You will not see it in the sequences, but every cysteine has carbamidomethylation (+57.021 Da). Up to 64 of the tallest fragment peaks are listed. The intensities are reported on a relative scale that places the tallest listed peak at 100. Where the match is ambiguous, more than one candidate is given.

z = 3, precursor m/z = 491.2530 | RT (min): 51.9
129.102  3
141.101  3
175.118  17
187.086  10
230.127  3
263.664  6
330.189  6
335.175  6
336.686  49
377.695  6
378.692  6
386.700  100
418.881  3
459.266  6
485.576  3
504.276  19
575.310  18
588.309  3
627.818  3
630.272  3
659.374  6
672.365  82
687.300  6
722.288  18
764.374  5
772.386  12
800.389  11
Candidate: RN[Deamidated]DKDGIPATVER [80%]; else R[Deamidated]NDKDGIPATVER [5%]
Marked peaks for the leading candidate:
129.102  3 <none>
141.101  3 <none>
175.118  17 <y1+>
187.086  10 <none>
230.127  3 <none>
263.664  6 <none>
330.189  6 <none>
335.175  6 <none>
336.686  49 <y6++>
377.695  6 <none>
378.692  6 <none>
386.700  100 <none>
418.881  3 <none>
459.266  6 <none>
485.576  3 <prec-NH3+++>
504.276  19 <y4+>
575.310  18 <y5+>
588.309  3 <none>
627.818  3 <none>
630.272  3 <b5+>
659.374  6 <none>
672.365  82 <y6+>
687.300  6 <b6+>
722.288  18 <none>
764.374  5 <none>
772.386  12 <a7+>
800.389  11 <b7+>

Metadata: Species sampled: Pseudomonas putida KT2440. Experimental condition: strain: PaW85 (KT2440 isogenic); material: whole cells; genotype: wild type; medium: M9 glucose + casamino acids; time: mid-log phase. Proteolytic enzyme: trypsin. Instrument of acquisition: LTQ Orbitrap XL.